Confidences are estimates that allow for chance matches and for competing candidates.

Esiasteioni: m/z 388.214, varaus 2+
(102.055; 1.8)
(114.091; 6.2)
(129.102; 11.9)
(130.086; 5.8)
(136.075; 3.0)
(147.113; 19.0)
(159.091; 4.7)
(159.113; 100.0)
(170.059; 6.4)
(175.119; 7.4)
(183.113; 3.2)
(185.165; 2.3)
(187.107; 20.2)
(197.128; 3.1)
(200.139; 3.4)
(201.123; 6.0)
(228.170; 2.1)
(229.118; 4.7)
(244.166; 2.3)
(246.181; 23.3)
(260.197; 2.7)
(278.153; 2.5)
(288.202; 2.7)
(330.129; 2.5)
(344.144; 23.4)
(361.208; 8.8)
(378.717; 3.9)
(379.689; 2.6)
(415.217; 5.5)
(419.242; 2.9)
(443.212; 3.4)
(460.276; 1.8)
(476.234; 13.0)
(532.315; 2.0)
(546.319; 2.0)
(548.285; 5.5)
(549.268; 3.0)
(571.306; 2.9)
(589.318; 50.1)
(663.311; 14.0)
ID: SVIDDVK
Confidence: 0.99
Runners-up: none found
Explained intensity: 77%
Bonds covered: 5 of 6
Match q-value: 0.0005
Stretches of unproven order: S1-V2
Identified fragments:
159.113  a2
589.318  y5
344.144  internal-IDD
246.181  y2
187.107  b2
147.113  y1
476.234  y4
129.102  y1-H2O
361.208  y3
201.123  internal-ID-CO
130.086  y1-NH3
415.217  b4
229.118  internal-ID
443.212  internal-VIDD
571.306  y5-H2O
330.129  internal-DDV
228.170  y2-H2O

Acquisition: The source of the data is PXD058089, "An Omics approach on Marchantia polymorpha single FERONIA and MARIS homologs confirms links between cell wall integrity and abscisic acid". Origin (species): Marchantia polymorpha. The proteins had been digested by trypsin. The spectra come from Q Exactive Plus, and fragmentation was by HCD.